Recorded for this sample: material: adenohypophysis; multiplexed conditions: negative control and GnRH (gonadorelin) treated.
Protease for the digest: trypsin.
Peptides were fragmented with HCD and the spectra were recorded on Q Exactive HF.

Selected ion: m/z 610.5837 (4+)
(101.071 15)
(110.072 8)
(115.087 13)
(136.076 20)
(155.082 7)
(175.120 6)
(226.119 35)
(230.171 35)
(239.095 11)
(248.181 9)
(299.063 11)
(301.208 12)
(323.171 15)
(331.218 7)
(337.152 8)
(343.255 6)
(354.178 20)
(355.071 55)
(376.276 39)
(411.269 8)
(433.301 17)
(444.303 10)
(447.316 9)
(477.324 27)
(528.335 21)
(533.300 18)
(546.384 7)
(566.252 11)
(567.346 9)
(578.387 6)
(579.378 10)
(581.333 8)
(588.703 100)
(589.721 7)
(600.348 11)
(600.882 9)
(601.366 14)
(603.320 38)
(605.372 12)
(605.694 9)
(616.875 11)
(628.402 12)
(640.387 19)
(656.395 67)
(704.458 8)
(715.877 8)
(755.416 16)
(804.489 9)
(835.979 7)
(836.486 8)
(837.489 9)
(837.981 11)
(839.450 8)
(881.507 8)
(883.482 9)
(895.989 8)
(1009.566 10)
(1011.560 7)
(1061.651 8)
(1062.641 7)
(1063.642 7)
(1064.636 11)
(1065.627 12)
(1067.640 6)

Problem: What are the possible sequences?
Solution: [+229.1629]-IGQQPQQPGAPPQQDYTK[+229.1629] (99%)

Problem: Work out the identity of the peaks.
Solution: 376.276 = y1; 477.324 = y2; 640.387 = y3; 755.416 = y4; 883.482 = y5; 603.320 = y8^2; 715.877 = y11^2; 343.255 = b1; 528.335 = b3; 656.395 = b4; 881.507 = b6; 1009.566 = b7; 628.402 = a4; 226.119 = int. PGA; 323.171 = int. PPQ; 354.178 = int. QQP; 101.071 = immonium Q; 136.076 = immonium Y; 230.171 = intact tag

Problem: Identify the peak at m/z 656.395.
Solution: m/z 656.395 = b4; the first 4 residues (IGQQ), charge 1+.

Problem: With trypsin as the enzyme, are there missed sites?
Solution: No.

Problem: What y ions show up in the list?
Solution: y1, y2, y3, y4, y5, y8 and y11.